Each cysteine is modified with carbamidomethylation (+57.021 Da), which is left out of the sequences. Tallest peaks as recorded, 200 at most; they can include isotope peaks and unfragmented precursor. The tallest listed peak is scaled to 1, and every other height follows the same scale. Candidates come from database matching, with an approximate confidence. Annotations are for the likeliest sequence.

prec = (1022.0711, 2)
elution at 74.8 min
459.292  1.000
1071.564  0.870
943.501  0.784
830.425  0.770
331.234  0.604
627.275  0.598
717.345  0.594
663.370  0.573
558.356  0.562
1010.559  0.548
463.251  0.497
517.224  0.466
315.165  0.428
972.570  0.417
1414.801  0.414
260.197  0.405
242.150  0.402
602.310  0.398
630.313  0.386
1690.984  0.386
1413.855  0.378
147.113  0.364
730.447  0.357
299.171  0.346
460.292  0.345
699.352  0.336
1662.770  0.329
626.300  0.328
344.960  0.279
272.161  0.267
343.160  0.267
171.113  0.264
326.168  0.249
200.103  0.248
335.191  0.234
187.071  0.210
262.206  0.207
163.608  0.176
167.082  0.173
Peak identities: y(1) (147.113), y(2) (260.197), y(3) (331.234), y(5) (459.292), y(6) (558.356), y(8) (730.447), y(10) (972.570), b(3) (315.165), b(5) (517.224), b(6) (630.313), b(7) (717.345), b(8) (830.425), b(9) (943.501), b(10) (1071.564), b(13)-NH3^2+ (699.352), a(6) (602.310), int. AV (171.113), int. GE (187.071), int. GAA (200.103), int. LQ (242.150), int. TAV (272.161), int. AVGA (299.171), y(5) isotope (460.292)
Putative peptide: KGESDISILQLETAVGAAIK (99%)
Modifications: none
Formula: C89H155N23O31
Matched intensity: 66%
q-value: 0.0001
Protein match: UTP--glucose-1-phosphate uridylyltransferase (MMYC01_210161, A0A175VPZ3)
Species: Madurella mycetomatis
Precursor neutral mass: 2042.128 Da
Residues the ladder does not order: K1-E3, S4-D5, L11-E12, T13-A14, G16-A17

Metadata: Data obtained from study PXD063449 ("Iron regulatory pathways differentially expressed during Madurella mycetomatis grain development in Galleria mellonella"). Species: Madurella mycetomatis. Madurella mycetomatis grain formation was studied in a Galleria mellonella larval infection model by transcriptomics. The sample: strain: MM55; material: mycelia; treatment: iron limitation; time: 7 days; medium: iron-deplete yeast nitrogen base with glucose and glutamine, pH 6.5; extract: SDS lysate, FASP tryptic digest. For digestion, trypsin was used. Tandem mass spectra were obtained on Q Exactive by means of HCD fragmentation.